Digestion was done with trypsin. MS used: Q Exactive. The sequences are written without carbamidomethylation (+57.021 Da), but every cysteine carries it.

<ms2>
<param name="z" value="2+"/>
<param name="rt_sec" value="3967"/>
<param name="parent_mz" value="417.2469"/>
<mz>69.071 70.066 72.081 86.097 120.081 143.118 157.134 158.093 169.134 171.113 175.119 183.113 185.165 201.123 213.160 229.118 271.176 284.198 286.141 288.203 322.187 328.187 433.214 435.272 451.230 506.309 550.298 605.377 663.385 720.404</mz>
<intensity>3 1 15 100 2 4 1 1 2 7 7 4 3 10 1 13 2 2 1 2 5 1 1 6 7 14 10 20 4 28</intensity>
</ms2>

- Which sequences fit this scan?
  IDVAFIR [very high]

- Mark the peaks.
  175.119 → y1
288.203 → y2
435.272 → y3
506.309 → y4
605.377 → y5
720.404 → y6
229.118 → b2
328.187 → b3
158.093 → y1-NH3
271.176 → y2-NH3
201.123 → a2
286.141 → int DVA
72.081 → V immonium
86.097 → L/I immonium
120.081 → F immonium
Probable second peptide in the scan: LGLVEFR (2+, m/z 417.25): b2 171.113, b3 284.198, y2 322.187, y3 451.230, y4 550.298, y5 663.385